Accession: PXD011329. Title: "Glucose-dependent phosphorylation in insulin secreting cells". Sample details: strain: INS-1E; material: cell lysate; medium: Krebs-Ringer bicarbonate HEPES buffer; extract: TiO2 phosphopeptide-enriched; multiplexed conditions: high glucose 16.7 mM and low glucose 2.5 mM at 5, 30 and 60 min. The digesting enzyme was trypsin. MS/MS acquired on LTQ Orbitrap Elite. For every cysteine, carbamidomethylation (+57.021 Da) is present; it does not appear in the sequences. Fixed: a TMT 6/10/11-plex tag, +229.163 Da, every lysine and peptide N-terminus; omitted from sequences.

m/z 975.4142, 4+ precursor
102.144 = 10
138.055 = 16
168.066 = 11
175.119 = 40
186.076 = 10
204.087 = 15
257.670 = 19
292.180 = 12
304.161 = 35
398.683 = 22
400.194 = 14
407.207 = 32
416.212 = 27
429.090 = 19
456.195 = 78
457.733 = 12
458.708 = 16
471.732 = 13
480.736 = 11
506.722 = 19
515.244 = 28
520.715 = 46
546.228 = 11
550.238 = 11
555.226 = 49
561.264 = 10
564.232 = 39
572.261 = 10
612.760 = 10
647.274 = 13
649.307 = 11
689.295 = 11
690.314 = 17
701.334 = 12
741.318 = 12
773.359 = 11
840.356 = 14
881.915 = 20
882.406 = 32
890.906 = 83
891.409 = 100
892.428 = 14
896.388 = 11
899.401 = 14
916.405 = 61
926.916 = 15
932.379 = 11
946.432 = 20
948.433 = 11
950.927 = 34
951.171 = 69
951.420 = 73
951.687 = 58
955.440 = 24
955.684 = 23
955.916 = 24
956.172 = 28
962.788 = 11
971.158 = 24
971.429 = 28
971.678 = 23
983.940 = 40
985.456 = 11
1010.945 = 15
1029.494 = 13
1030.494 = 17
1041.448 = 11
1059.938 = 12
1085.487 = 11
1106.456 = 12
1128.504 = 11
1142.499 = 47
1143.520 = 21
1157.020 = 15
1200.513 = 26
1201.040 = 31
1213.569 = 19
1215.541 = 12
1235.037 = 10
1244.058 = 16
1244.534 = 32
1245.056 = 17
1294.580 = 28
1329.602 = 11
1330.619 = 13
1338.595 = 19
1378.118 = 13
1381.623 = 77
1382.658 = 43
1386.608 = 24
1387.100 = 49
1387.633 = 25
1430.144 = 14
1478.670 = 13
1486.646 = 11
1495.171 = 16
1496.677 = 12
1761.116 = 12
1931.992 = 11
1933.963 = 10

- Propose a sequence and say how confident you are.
  1. QRS(ph)DDESPSTSSGSSDADQRDPAAPEPEEQEER: 0.98

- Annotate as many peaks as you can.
  175.12 is y1, 257.67 is b2++, 292.18 is b3-H3PO4++, 304.16 is y2, 398.68 is b4++, 400.19 is int DQR, 407.21 is b5-H3PO4++, 456.20 is b5++, 458.71 is y7++, 471.73 is b6-H3PO4++, 515.24 is b7-H3PO4++, 520.72 is b6++, 555.23 is b7-H2O++, 561.26 is y4, 564.23 is b7++, 612.76 is b8++, 647.27 is b9-H2O++, 690.31 is y5, 701.33 is b11-H3PO4++, 741.32 is b11-H2O++, 773.36 is b13-H3PO4++, 881.92 is y15-H2O++, 882.41 is y15-NH3++, 890.91 is y15++, 891.41 is y15++ isotope, 916.41 is y7, 948.43 is y16++, 950.93 is parent-H3PO4++++, 951.17 is parent-H3PO4++++ isotope, 951.42 is parent-H3PO4++++ 2nd isotope, 971.16 is parent-NH3++++, 983.94 is y17++, 1010.95 is b18-H3PO4++, 1029.49 is b7-H3PO4, 1041.45 is y18++, 1059.94 is b18++, 1128.50 is y20++, 1142.50 is y9, 1157.02 is y21++, 1200.51 is y22++, 1213.57 is b9-H3PO4, 1235.04 is y23-H2O++, 1294.58 is b23-H3PO4++, 1381.62 is y12, 1386.61 is y26++, 1387.10 is y26++ isotope, 1496.68 is y13

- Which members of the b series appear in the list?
  b2, b4, b5, b6, b7, b8 and b18.